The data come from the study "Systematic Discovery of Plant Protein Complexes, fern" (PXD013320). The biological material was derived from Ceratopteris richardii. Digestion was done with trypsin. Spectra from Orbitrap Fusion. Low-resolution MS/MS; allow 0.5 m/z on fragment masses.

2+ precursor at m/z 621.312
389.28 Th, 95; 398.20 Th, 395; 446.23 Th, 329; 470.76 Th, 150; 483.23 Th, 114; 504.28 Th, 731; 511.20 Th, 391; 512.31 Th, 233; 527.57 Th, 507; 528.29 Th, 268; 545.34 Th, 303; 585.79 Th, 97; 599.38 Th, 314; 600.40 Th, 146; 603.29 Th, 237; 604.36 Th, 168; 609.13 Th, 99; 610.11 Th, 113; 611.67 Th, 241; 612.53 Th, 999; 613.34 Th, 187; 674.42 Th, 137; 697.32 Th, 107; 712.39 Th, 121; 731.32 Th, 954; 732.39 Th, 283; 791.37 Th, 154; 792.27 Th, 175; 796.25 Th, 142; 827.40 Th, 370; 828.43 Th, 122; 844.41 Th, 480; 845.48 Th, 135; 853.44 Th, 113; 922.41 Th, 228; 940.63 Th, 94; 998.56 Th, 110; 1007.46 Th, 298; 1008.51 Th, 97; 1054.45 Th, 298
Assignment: SFYLGEVGNGAK (0.99)
Mods: none | Chemical formula: C56H84N14O18 | Monoisotopic mass: 1240.6088 Da | Matched intensity: 63% | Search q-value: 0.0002 | Precursor neutral mass: 1240.609 Da | Residues whose order the peaks leave open: S1-F2, N9-K12
Ions assigned: {"y4": 389.28, "b3": 398.20, "y5": 446.23, "a4": 483.23, "y10 2+": 504.28, "b4": 511.20, "y6": 545.34, "precursor-H2O 2+": 612.53, "y7": 674.42, "b6": 697.32, "y8": 731.32, "y8 13C": 732.39, "b7": 796.25, "y9-NH3": 827.40, "y9-NH3 13C": 828.43, "y9": 844.41, "y9 13C": 845.48, "b8": 853.44, "y10": 1007.46, "y10 13C": 1008.51}